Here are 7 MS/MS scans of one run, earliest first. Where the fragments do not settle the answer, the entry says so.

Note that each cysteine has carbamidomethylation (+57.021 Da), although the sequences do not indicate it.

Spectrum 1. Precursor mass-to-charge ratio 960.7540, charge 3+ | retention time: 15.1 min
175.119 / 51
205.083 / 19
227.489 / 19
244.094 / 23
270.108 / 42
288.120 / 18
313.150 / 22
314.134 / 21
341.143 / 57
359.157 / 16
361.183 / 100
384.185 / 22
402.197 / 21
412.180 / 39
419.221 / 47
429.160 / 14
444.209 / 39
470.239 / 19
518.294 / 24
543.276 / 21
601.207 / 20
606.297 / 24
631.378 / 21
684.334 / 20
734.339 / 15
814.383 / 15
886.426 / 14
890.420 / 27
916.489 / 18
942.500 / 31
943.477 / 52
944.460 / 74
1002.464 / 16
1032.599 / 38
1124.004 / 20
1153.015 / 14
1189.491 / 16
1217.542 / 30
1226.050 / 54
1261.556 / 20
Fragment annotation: 205.083 y2, 1226.050 y23++, 1261.556 y24++, 288.120 b3, 359.157 b4, 270.108 b3-H2O, 412.180 b5-H2O, 314.134 int(PSE), 429.160 int(PSEN[+0.9840])
Hits: {"EGTAAPSEN[+0.9840]GDTKTEEAQKTESVANEGE": 0.45, "EGTAAPSENGDTKTEEAQKTESVAN[+0.9840]EGE": 0.10, "something unlisted": 0.45}
Too few site-determining ions to place the modification firmly.

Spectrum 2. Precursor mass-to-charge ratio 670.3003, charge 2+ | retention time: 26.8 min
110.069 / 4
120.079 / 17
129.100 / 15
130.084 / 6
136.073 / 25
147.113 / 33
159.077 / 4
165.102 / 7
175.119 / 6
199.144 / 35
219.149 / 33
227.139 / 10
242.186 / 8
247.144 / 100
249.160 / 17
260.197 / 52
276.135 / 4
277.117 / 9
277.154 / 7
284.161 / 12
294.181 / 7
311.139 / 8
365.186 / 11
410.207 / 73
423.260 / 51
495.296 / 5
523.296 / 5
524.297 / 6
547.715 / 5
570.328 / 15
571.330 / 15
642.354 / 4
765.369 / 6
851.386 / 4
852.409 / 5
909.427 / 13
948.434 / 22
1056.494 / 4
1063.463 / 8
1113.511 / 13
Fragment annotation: 175.119 y1, 851.386 y7, 948.434 y8, 1063.463 y9, 276.135 b2, 120.079 F immonium
Hits: {"FQDPCSVAQMR as its M+1 isotope": 0.75, "something unlisted": 0.25}

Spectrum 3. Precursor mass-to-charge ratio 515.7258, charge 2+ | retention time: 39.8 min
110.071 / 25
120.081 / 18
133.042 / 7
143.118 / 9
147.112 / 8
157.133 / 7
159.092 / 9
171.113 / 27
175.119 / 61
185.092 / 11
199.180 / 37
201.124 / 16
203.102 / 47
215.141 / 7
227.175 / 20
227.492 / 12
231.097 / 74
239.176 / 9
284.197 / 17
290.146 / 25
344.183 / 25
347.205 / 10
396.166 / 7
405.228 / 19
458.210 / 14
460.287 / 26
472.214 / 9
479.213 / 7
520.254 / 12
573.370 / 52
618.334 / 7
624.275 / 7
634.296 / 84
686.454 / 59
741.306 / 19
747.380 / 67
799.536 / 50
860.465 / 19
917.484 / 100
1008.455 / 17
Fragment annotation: 175.119 y1, 290.146 y2, 458.210 y7++, 479.213 b4, 741.306 b6, 201.124 a2, 120.081 F immonium
Hits: {"DLIDFDDR, carrying a sodium ion in place of a proton (+21.982 Da) at an undetermined site": 0.45, "something unlisted": 0.55}

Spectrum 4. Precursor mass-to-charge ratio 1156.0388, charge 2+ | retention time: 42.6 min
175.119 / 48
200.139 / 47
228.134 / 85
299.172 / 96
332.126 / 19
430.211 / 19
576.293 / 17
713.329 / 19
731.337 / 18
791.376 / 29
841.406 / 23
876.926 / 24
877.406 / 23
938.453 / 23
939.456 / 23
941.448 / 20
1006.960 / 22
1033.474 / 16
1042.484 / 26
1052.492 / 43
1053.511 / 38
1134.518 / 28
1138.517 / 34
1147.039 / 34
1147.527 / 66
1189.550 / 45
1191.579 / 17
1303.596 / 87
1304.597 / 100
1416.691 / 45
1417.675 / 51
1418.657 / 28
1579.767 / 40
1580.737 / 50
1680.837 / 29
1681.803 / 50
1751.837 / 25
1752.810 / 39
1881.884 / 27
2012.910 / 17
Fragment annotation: 175.119 y1, 576.293 y4, 791.376 y6, 938.453 y7, 1052.492 y8, 1189.550 y9, 1304.597 y10, 1417.675 y11, 1580.737 y12, 1681.803 y13, 841.406 y13++, 1752.810 y14, 876.926 y14++, 1881.884 y15, 941.448 y15++, 2012.910 y16, 1006.960 y16++, 1042.484 y17++, 228.134 b2, 299.172 b3, 430.211 b4, 731.337 b7, 1033.474 y17-H2O++, 713.329 b7-H2O, 200.139 a2, 1147.039 precursor-H2O++, 1147.527 precursor-NH3++, 939.456 y7 M+1
Hits: {"NLAMEATYIN[+0.9840]HNFSQQCLR": 0.90}
PTMs: deamidation on N10
Bonds covered: 14 of 18
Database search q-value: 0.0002

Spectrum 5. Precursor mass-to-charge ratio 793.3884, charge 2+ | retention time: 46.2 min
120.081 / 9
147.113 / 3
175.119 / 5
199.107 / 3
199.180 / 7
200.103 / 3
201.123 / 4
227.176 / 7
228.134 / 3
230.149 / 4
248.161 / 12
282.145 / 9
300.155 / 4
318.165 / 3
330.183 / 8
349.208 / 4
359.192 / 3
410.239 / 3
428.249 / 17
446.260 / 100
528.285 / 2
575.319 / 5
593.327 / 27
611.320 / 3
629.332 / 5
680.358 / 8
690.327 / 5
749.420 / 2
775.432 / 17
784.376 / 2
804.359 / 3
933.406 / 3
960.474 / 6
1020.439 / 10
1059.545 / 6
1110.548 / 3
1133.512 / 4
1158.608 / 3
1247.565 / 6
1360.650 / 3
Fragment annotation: no ion series assigned
Hits: no peptide assigned

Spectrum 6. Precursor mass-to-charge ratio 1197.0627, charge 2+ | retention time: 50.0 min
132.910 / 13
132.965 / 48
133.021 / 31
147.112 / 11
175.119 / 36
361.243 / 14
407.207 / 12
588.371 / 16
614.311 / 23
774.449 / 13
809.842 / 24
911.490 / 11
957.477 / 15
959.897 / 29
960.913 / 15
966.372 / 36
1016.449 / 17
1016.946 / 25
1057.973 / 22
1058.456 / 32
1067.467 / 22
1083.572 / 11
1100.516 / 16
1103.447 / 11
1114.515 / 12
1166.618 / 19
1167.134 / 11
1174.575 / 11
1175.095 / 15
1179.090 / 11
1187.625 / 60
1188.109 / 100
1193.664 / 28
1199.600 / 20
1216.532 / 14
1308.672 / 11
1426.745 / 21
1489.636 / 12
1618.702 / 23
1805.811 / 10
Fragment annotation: 147.112 y1, 361.243 y3, 588.371 y5, 774.449 y6, 1426.745 y11, 957.477 y15++, 966.372 b8, 1103.447 b9, 1216.532 b10, 1489.636 b12, 809.842 b13++, 959.897 b15++, 1016.449 b16++, 1057.973 b17-H2O++, 1058.456 b17-NH3++, 1114.515 b18-H2O++, 1016.946 b16++ M+1
Hits: {"FTDDDRTDHLSWEWNLTIK as its M+1 isotope": 0.99}
PTMs: none
Bonds covered: 10 of 18
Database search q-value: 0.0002

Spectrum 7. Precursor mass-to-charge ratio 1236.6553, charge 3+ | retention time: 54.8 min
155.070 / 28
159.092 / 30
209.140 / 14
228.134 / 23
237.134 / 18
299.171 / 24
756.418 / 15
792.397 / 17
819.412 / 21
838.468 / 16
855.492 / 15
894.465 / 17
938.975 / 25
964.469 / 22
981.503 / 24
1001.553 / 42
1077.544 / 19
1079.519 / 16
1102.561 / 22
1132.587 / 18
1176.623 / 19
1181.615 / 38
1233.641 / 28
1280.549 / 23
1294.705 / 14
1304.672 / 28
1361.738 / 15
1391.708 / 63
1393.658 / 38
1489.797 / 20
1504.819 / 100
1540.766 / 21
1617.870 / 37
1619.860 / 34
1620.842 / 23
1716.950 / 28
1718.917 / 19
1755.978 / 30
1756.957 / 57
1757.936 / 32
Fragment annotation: 894.465 y8, 981.503 y9, 1181.615 y11, 1294.705 y12, 1504.819 y14, 1619.860 y15, 1718.917 y16, 237.134 b2, 792.397 b8, 964.469 b10, 1079.519 b11, 938.975 b19++, 1102.561 b22++, 1077.544 y10-NH3, 209.140 a2, 228.134 int(GVA)
Hits: {"HVGDLGNVTADKN[+0.9840]GVAIVDIVDPLISLSGEYSIIGR": 0.80, "something unlisted": 0.20}

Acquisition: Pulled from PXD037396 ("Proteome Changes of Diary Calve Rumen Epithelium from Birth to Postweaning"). The origin of the sample is Bos taurus. Recorded for this sample: strain: Holstein; material: rumen epithelium. The peptides come from proteins digested with trypsin. Instrument = Q Exactive HF; fragmentation = HCD.